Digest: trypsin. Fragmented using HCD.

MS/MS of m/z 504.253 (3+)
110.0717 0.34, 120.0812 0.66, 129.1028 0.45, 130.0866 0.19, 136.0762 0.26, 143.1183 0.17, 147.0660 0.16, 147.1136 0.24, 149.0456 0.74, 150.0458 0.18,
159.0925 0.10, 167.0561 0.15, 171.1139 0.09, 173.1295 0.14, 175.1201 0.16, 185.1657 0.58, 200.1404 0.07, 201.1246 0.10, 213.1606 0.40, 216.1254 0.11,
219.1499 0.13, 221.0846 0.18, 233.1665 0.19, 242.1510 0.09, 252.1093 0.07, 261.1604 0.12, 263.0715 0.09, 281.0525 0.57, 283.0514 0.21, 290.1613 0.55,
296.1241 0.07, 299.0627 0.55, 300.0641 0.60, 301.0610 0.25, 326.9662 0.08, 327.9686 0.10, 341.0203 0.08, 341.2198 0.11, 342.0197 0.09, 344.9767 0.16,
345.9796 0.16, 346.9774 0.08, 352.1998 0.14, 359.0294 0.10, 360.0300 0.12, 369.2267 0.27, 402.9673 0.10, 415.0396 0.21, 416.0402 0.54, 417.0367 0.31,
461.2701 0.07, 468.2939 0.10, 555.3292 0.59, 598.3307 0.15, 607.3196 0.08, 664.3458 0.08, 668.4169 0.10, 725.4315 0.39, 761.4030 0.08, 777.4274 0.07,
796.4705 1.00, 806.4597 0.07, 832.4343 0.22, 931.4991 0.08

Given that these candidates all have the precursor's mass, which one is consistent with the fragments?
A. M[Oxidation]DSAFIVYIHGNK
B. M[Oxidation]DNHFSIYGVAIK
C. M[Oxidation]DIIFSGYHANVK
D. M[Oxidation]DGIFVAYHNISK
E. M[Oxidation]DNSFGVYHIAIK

Final answer: D, M[Oxidation]DGIFVAYHNISK.

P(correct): 99%
Labelled peaks: 110.0717 immonium H; 120.0812 immonium F; 129.1028 y_1-H2O; 130.0866 y_1-NH3; 136.0762 immonium Y; 147.1136 y_1; 263.0715 b_2; 461.2701 y_4; 598.3307 y_5; 761.4030 y_6; 832.4343 y_7; 931.4991 y_8
Looks chimeric with: VLAGISVPPR, 2+, precursor 504.82. Ions: 175.1201 y_1; 213.1606 b_2; 341.2198 b_4; 369.2267 y_3; 468.2939 y_4; 555.3292 y_5; 725.4315 y_7; 796.4705 y_8